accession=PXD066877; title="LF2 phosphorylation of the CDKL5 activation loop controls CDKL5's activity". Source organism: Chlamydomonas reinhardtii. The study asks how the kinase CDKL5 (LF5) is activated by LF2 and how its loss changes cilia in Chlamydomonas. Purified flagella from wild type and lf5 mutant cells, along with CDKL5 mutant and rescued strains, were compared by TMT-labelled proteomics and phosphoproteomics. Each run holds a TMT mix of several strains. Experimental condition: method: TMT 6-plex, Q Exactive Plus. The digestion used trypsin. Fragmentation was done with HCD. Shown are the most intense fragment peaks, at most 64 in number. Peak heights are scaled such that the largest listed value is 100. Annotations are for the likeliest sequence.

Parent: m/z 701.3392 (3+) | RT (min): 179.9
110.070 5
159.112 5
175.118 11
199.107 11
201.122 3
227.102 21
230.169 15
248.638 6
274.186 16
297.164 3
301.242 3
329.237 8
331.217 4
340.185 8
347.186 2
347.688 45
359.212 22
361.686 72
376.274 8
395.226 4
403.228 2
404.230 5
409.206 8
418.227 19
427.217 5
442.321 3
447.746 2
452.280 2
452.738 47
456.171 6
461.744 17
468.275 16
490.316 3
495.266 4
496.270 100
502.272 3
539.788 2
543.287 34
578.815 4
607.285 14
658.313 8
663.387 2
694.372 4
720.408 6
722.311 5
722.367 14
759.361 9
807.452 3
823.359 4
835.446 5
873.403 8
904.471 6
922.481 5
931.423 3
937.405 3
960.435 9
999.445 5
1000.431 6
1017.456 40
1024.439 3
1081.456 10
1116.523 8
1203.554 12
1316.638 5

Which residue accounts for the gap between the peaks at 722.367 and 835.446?
The peaks are 113.079 apart, matching leucine or isoleucine (L/I) with residue mass 113.084.

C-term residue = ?
Arginine [R].

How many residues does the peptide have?
Length: 17 residues.

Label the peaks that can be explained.
175.118	y1
274.186	y2
403.228	y3
607.285	y5
722.311	y6
823.359	y7
937.405	y8
1024.439	y9
1081.456	y10
359.212	b1
496.270	b2
248.638	b2(2+)
297.164	b3(2+)
722.367	b4
361.686	b4(2+)
835.446	b5
418.227	b5(2+)
922.481	b6
461.744	b6(2+)
539.788	b8(2+)
543.287	y5-CH4SO
658.313	y6-CH4SO
759.361	y7-CH4SO
873.403	y8-CH4SO
960.435	y9-CH4SO
1017.456	y10-CH4SO
1116.523	y11-CH4SO
1203.554	y12-CH4SO
1316.638	y13-CH4SO
904.471	b6-H2O
452.738	b6-H2O(2+)
502.272	b7-H2O(2+)
331.217	a1
468.275	a2
694.372	a4
807.452	a5
199.107	int PE-CO
201.122	int LS
227.102	int PE
340.185	int PEL
427.217	int PELS
110.070	imm(H)
230.169	cleaved tag

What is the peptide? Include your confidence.
[TMT6plex]-EHPELSVGSNTDGM[Oxidation]EVR (0.99)

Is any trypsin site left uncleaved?
Count: 0.